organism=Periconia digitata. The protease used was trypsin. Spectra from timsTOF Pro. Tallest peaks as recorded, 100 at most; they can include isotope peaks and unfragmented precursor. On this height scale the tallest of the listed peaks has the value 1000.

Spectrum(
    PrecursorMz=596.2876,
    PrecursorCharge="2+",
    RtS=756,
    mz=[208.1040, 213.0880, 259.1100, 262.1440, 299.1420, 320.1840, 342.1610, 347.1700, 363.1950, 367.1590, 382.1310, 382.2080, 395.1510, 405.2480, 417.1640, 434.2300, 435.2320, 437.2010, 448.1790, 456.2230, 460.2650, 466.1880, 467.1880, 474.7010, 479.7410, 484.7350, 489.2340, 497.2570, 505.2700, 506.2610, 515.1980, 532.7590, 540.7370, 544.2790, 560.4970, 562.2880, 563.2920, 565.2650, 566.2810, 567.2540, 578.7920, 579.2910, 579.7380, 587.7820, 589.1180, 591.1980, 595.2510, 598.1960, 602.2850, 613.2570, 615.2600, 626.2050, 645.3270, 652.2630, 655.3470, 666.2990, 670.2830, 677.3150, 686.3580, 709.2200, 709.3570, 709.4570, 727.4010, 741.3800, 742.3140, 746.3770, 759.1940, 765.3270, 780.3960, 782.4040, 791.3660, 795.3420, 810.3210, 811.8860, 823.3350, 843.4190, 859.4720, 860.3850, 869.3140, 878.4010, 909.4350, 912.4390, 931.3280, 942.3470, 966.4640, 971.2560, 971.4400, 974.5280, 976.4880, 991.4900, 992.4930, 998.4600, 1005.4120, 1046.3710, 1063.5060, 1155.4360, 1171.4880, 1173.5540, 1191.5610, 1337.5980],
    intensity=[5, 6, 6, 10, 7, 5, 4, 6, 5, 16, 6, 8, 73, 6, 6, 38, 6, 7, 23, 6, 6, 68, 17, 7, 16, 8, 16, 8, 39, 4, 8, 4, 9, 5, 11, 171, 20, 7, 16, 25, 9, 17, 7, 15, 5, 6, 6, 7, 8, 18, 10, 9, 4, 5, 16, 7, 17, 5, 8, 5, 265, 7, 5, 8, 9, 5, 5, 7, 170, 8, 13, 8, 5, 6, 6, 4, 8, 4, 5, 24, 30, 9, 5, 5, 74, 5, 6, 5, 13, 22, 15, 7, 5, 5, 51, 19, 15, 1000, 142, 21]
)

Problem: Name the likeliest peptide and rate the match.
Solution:
  QPGEAFGAATSR 99%

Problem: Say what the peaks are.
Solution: 262.1440 -> y2, 363.1950 -> y3, 434.2300 -> y4, 505.2700 -> y5, 562.2880 -> y6, 709.3570 -> y7, 780.3960 -> y8, 909.4350 -> y9, 966.4640 -> y10, 1063.5060 -> y11, 544.2790 -> y6-H2O, 208.1040 -> b2-H2O, 395.1510 -> b4-NH3, 466.1880 -> b5-NH3, 613.2570 -> b6-NH3, 670.2830 -> b7-NH3, 587.7820 -> parent-NH3++, 1191.5610 -> parent, 347.1700 -> AFGA internal, 435.2320 -> y4 M+1, 467.1880 -> b5-NH3 M+1, 563.2920 -> y6 M+1